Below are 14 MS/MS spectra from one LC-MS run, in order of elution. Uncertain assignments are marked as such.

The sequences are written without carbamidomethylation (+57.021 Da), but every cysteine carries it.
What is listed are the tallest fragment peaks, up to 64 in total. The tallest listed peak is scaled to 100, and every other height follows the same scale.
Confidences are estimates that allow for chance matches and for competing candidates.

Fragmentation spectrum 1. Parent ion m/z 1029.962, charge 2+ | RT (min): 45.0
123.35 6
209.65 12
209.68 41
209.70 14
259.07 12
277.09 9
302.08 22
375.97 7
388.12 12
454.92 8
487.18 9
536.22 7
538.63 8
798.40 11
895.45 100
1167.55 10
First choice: EM[Oxidation]EVEAANSGQPPPEDNVK with an M+2 precursor 60%
Peaks accounted for:
259.07,b2-H2O
277.09,b2
388.12,b3-H2O
487.18,b4-H2O
798.40,y7
895.45,y8
1167.55,y11

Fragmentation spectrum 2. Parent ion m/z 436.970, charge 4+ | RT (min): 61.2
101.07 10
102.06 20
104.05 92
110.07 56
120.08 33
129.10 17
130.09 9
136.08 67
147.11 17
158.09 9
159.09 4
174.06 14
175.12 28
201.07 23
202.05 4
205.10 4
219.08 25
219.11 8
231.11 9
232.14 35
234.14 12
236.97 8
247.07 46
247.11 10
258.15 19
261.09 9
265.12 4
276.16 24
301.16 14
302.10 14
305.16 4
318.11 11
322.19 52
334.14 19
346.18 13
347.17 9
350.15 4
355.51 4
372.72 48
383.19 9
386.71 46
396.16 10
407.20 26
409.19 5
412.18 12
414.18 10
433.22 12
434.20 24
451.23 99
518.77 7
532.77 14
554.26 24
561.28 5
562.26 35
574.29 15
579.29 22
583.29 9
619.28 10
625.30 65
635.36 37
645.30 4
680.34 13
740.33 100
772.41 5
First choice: HRDILHEYTQEFR with an M+1 precursor 99%
Order taken from the database: H1-D3
Peaks accounted for:
101.07,immonium Q
102.06,immonium E
110.07,immonium H
120.08,immonium F
136.08,immonium Y
158.09,y1-NH3
175.12,y1
205.10,b3^2
247.11,YT-H2O internal
258.15,b6^3
265.12,YT internal
276.16,b2-H2O
301.16,b7^3
305.16,y2-NH3
322.19,y2
355.51,b8^3
386.71,b6^2
409.19,b3
433.22,y3-H2O
434.20,y3-NH3
451.23,y3
532.77,b8^2
561.28,y4-H2O
562.26,y4-NH3
574.29,b9-H2O^2
579.29,y4
583.29,b9^2
635.36,b5
680.34,y5
772.41,b6

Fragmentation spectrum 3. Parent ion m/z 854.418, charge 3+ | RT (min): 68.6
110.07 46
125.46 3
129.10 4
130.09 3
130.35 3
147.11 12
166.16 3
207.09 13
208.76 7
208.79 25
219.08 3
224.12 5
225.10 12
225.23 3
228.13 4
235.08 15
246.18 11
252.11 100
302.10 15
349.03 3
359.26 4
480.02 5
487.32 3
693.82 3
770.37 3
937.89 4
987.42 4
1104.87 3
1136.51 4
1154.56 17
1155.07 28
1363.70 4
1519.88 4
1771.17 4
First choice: HNPQNCGLSQHLEDEDVVQIVK with an M+2 precursor 90%
Organism: Arabidopsis thaliana
Order taken from the database: H1-N2, P3-L12, E13-D16
Peaks accounted for:
110.07,immonium H
129.10,y1-H2O
130.09,y1-NH3
147.11,y1
224.12,a2
228.13,VQ internal
235.08,b2-NH3
246.18,y2
252.11,b2
359.26,y3
487.32,y4
693.82,b12^2
937.89,b16^2
987.42,b17^2
1154.56,y20^2
1155.07,y20^2+i

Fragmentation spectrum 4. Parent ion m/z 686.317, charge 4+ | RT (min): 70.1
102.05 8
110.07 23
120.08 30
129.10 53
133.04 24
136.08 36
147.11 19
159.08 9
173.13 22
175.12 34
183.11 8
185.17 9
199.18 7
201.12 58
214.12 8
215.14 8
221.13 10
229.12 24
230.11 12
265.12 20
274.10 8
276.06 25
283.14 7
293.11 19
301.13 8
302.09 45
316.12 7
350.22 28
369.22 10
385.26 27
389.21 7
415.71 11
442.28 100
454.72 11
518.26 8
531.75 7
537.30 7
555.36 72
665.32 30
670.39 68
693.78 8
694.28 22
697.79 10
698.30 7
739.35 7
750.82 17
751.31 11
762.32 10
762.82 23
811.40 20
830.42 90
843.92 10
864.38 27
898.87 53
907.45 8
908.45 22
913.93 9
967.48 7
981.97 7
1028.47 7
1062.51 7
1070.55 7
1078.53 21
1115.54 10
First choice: LVHVDCHSNMSNETGDICDLGPLR with an M+3 precursor 99%
Order taken from the database: L1-H3, V4-N9, M10-N12, T14-D16, P22-L23
Peaks accounted for:
102.05,immonium E
110.07,immonium H
133.04,immonium C(cam)
159.08,TG internal
175.12,y1
185.17,a2
201.12,DI-CO internal
229.12,DI internal
274.10,TGD internal
276.06,DC internal
350.22,b3
385.26,y3
415.71,y7^2
442.28,y4
531.75,b9^2
555.36,y5
670.39,y6
697.79,b12^2
762.32,b13^2
762.82,b13^2+i
830.42,y7
898.87,b16^2

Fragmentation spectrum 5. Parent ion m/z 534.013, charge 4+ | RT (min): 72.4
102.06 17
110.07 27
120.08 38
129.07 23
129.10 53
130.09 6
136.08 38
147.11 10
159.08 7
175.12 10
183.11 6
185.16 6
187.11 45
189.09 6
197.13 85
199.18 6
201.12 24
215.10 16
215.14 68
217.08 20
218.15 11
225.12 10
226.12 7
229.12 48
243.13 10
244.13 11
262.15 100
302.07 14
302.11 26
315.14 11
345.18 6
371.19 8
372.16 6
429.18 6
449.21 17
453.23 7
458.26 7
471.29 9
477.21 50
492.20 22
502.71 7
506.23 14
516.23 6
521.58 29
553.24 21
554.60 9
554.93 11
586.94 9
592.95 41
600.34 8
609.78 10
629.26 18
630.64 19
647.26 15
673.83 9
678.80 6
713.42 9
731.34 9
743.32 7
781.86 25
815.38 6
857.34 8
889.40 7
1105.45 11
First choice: EILDVTDKITFNNHDDSR with an M+1 precursor 99%
Organism: Arabidopsis thaliana
Order taken from the database: E1-I2
Peaks accounted for:
102.06,a1
110.07,immonium H
120.08,immonium F
175.12,y1
183.11,VT-H2O internal
187.11,DV-CO internal
189.09,TD-CO internal
201.12,VT internal
215.10,DV internal
215.14,a2
217.08,TD internal
225.12,b2-H2O
229.12,LD internal
243.13,b2
244.13,DK internal
262.15,y2
315.14,y5^2
345.18,TDK internal
372.16,y6^2
429.18,y7^2
453.23,b4-H2O
458.26,TDKI internal
477.21,TFNN internal
492.20,y4
502.71,y8^2
521.58,y13^3
553.24,y9^2
554.60,y14^3
554.93,y14^3+i
592.95,y15^3
609.78,y10^2
629.26,y5
630.64,y16^3
673.83,y11^2
731.34,y12^2
781.86,y13^2
857.34,y7

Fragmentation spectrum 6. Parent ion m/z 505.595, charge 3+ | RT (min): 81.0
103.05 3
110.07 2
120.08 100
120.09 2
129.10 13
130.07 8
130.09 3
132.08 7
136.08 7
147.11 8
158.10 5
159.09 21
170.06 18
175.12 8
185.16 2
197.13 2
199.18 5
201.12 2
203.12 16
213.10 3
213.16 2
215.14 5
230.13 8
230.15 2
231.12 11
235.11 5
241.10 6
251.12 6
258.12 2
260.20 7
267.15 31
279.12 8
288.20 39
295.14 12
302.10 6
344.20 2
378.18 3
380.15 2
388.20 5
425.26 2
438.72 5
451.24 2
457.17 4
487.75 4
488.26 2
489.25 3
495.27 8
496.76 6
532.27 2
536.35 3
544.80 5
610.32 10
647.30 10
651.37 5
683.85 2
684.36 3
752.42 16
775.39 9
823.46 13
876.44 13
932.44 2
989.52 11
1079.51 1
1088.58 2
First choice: FFMVLTKDEDLR with an M+1 precursor 99%
Order taken from the database: E9-D10
Peaks accounted for:
120.08,immonium F
175.12,y1
185.16,VL-CO internal
197.13,LT-H2O internal
203.12,MV-CO internal
213.16,VL internal
215.14,LT internal
230.15,TK internal
231.12,MV internal
251.12,FM-CO internal
258.12,y4-NH3^2
267.15,a2
279.12,FM internal
288.20,y2
295.14,b2
344.20,MVL internal
378.18,FMV internal
388.20,y6^2
438.72,y7^2
495.27,y8^2
532.27,y4
544.80,y9^2
610.32,y10^2
647.30,y5
683.85,y11^2
684.36,y11^2+i
775.39,y6
876.44,y7
989.52,y8
1088.58,y9

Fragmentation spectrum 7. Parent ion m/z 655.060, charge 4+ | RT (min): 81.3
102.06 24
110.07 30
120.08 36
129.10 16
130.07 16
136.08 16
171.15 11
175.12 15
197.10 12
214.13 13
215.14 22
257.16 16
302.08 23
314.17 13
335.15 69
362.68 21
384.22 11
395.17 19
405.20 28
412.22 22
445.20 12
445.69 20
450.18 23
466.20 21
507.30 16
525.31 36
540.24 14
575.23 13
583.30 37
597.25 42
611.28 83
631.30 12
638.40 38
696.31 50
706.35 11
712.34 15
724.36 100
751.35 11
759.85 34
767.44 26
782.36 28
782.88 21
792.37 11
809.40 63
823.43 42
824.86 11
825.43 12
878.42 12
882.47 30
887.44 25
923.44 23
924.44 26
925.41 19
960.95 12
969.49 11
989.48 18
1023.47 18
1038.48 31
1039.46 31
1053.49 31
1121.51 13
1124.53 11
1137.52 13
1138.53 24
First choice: GRPLTLEDSEAGEHAPLM[Oxidation]VFDCR with an M+1 precursor 99%
Organism: Arabidopsis thaliana
Order taken from the database: G1-R2, P3-T5, A11-E13, P16-L17
Peaks accounted for:
102.06,immonium E
110.07,immonium H
120.08,immonium F
175.12,y1
197.10,b2-NH3
214.13,b2
335.15,y2
384.22,b7^2
395.17,AGEH internal
450.18,y3
507.30,b5-H2O
525.31,b5
597.25,y4
631.30,y10^2
638.40,b6
696.31,y5
759.85,y13^2
767.44,b7
782.36,b15^2
882.47,b8
887.44,b17^2
925.41,y16^2
960.95,b18^2
969.49,b9
1053.49,y8
1124.53,y9

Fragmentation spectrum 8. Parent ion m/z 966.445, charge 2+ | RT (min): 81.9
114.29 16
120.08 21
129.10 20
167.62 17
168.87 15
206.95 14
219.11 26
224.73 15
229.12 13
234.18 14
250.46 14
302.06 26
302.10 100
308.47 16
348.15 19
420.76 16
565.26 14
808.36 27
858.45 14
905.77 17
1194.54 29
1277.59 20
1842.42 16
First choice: AFELEM[Oxidation]SWICEESKR with an M+1 precursor 75%
Peaks accounted for:
120.08,immonium F
219.11,b2
348.15,b3
808.36,y6
1194.54,y9
1277.59,y10-CH4SO

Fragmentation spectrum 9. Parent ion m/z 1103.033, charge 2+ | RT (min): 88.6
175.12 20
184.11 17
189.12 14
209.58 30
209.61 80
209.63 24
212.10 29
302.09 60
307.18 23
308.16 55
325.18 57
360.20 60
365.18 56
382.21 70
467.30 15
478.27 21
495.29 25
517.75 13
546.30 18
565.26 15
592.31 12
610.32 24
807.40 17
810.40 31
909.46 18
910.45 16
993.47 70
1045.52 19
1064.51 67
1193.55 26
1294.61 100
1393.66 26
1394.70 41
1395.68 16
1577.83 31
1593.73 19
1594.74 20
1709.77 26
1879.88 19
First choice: NPLGLDAEVTEAGENFSVGQR with an M+2 precursor 99%
Order taken from the database: N1-P2, A7-E8, G13-E14, N15-F16, S17-V18, G19-Q20
Peaks accounted for:
175.12,y1
184.11,a2
212.10,b2
307.18,b3-H2O
308.16,b3-NH3
325.18,b3
360.20,y3
365.18,b4-NH3
382.21,b4
467.30,a5
478.27,b5-NH3
495.29,b5
546.30,y5
592.31,b6-H2O
610.32,b6
807.40,y7
810.40,b8
909.46,b9
993.47,y9
1064.51,y10
1193.55,y11
1294.61,y12
1393.66,y13
1593.73,y15
1594.74,y15+i

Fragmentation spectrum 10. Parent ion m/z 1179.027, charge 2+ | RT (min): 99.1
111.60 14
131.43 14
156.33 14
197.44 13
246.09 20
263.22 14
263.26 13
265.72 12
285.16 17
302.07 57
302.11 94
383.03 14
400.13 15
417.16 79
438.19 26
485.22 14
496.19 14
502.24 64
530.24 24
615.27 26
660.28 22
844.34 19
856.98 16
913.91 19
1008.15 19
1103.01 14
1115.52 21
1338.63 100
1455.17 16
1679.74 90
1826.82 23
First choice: NMNGIFPEDPGQLVNEYCMK with an M+1 precursor 90%
Order taken from the database: N1-M2, N3-G4, P7-D9, P10-V14, N15-Y17, C18-K20
Peaks accounted for:
246.09,b2
285.16,NGI internal
400.13,b4-NH3
417.16,b4
438.19,y3
502.24,a5
530.24,b5
660.28,b6-NH3
844.34,y6
913.91,y15^2
1338.63,y11
1679.74,y14
1826.82,y15

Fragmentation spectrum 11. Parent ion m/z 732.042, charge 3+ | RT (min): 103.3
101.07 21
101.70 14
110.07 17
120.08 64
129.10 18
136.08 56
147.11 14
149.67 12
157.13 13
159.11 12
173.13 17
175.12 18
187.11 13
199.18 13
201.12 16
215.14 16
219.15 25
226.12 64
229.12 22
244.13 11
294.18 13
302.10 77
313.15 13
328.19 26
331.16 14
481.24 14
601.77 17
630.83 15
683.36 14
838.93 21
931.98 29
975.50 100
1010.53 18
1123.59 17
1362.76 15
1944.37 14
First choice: GSVSSVSDITHIIVDEIHER with an M+1 precursor 90%
Order taken from the database: G1-V3, S5-V6, S7-T10, I13-D15, E16-E19
Peaks accounted for:
110.07,immonium H
159.11,SV-CO internal
175.12,y1
187.11,SV internal
201.12,DI-CO internal
215.14,IT internal
226.12,b3-H2O
229.12,DI internal
244.13,b3
313.15,b4-H2O
328.19,IVD internal
331.16,b4
630.83,y10^2
683.36,y5
838.93,y14^2
931.98,y16^2
975.50,y17^2
1010.53,y8
1123.59,y9

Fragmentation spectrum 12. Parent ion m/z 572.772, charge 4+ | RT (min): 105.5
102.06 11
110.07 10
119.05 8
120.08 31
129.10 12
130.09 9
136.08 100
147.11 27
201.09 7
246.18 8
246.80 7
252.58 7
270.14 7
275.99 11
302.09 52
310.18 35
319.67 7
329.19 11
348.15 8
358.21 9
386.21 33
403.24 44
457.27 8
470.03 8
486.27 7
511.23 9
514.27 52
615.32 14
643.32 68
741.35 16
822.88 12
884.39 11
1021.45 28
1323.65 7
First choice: RATGQEYAEFLHEFMCAVK with an M+1 precursor 99%
Organism: Arabidopsis thaliana
Order taken from the database: R1-T3, A8-L11, E13-A17
Peaks accounted for:
102.06,immonium E
110.07,immonium H
120.08,immonium F
129.10,y1-H2O
130.09,y1-NH3
136.08,immonium Y
147.11,y1
201.09,AE internal
246.18,y2
329.19,b3
348.15,AEF internal
386.21,b4
486.27,a5
511.23,y8^2
514.27,b5
615.32,a6
643.32,b6
741.35,y12^2
822.88,y13^2
884.39,y7
1021.45,y8

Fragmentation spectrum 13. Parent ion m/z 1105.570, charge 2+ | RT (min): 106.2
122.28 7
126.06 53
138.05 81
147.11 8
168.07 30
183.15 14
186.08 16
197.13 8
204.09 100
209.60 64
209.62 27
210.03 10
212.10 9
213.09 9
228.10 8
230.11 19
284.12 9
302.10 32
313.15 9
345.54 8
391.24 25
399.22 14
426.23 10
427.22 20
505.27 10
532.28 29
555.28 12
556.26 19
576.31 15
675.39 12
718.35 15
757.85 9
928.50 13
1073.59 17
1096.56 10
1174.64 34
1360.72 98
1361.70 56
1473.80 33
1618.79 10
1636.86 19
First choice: QTTIEYIGETGELVVANPFK with an M+1 precursor 99%
Order taken from the database: Q1-T2, T3-E5, G8-E9, G11-V14, P18-F19
Peaks accounted for:
147.11,y1
212.10,b2-H2O
213.09,b2-NH3
230.11,b2
313.15,b3-H2O
391.24,y3
399.22,GELV internal
426.23,b4-H2O
427.22,b4-NH3
505.27,y4
555.28,b5-H2O
556.26,b5-NH3
576.31,y5
675.39,y6
718.35,b6-H2O
1073.59,y10
1096.56,precursor-NH3^2
1174.64,y11
1360.72,y13
1473.80,y14
1636.86,y15

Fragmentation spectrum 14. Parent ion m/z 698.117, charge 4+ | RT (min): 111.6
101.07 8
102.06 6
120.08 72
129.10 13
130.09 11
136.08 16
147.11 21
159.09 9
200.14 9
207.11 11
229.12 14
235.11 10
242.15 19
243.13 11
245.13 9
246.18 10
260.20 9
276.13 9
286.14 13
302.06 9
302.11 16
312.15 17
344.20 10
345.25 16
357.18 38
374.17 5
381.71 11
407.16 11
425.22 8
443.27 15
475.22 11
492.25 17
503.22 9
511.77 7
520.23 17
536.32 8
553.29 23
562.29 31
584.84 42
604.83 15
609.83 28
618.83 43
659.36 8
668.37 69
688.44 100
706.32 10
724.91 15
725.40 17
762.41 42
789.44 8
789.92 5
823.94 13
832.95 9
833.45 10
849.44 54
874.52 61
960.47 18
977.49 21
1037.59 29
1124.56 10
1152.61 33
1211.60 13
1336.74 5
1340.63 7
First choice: KDLSAHAGIETIVIESFQSPFEEIK with an M+1 precursor 99%
Order taken from the database: K1-E10, P20-E23
Peaks accounted for:
101.07,immonium Q
102.06,immonium E
120.08,immonium F
129.10,y1-H2O
130.09,y1-NH3
147.11,y1
207.11,SF-CO internal
229.12,DL internal
235.11,SF internal
242.15,AGI internal
243.13,IE internal
245.13,PF internal
260.20,y2
276.13,FQ internal
374.17,PFE internal
381.71,y6^2
425.22,y7^2
503.22,PFEE internal
511.77,b10^2
553.29,b11-H2O^2
562.29,b11^2
609.83,b12-H2O^2
618.83,b12^2
659.36,b13-H2O^2
668.37,b13^2
724.91,b14^2
762.41,y6
789.44,b15^2
823.94,b16-H2O^2
832.95,b16^2
833.45,y14^2
849.44,y7
960.47,y8-NH3
977.49,y8
1124.56,y9
1211.60,y10
1340.63,y11

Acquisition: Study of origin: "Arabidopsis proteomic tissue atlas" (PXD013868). The origin of the sample is Arabidopsis thaliana. Sample details: strain: Columbia-0; genotype: wild type. Enzyme: trypsin. The fragmentation method was HCD, and the measurements were made on Q Exactive HF.